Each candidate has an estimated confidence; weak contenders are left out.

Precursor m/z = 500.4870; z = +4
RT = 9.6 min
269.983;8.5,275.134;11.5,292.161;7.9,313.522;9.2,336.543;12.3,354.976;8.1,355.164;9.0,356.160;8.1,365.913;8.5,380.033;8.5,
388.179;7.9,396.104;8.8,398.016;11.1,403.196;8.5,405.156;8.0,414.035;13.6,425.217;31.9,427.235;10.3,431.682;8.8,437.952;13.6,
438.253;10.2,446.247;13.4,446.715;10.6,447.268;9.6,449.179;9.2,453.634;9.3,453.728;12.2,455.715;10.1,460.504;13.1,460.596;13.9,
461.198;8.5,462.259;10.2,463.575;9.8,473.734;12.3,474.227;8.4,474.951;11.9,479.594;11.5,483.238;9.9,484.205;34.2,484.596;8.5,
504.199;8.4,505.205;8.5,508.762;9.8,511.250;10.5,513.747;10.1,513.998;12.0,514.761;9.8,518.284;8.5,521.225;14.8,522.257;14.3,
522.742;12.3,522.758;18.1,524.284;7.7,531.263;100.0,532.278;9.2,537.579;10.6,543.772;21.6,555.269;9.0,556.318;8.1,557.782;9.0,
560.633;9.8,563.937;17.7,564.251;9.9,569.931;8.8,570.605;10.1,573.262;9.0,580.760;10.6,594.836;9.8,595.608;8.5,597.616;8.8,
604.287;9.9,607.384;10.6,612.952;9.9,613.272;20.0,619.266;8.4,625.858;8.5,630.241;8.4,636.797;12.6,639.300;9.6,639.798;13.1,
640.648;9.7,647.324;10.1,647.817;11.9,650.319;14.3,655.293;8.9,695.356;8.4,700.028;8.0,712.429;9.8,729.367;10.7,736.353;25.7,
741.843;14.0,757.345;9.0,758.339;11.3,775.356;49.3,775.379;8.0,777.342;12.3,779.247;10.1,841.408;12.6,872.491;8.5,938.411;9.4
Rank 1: YKPQEEYPDLSKHNNH
Confidence in the match: secure
Modified residues: none; Elemental formula: C88H127N25O29; Theoretical neutral mass: 1997.9232 Da; Mass error: -2.1 ppm; Intensity explained: 36%; Bond coverage: 8 of 15; From protein: Creatine kinase M-type (Ckm, P07310); Residues: 14-29; Organism: Mus musculus; Observed mass: 1997.919 Da
Peak assignments: [(275.134, "b2-NH3"), (292.161, "b2"), (355.164, "internal PQE"), (388.179, "b6++"), (425.217, "y7++"), (461.198, "b7-NH3++"), (473.734, "y8-H2O++"), (474.227, "y8-NH3++"), (484.205, "internal PQEE"), (504.199, "y4-NH3"), (521.225, "y4"), (522.257, "y9-H2O++"), (522.742, "y9-NH3++"), (522.758, "y9-H2O++ isotope"), (531.263, "y9++"), (537.579, "y13+++"), (569.931, "y14+++"), (604.287, "y10-NH3++"), (736.353, "y6"), (741.843, "y12++"), (757.345, "b6-H2O"), (758.339, "b6-NH3"), (775.356, "b6"), (938.411, "b7")]

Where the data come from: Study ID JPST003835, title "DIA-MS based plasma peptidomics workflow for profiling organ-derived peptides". The sample under study is from Mus musculus. These are peptides measured without any protease digest. The mass spectrometer used for acquisition was timsTOF HT.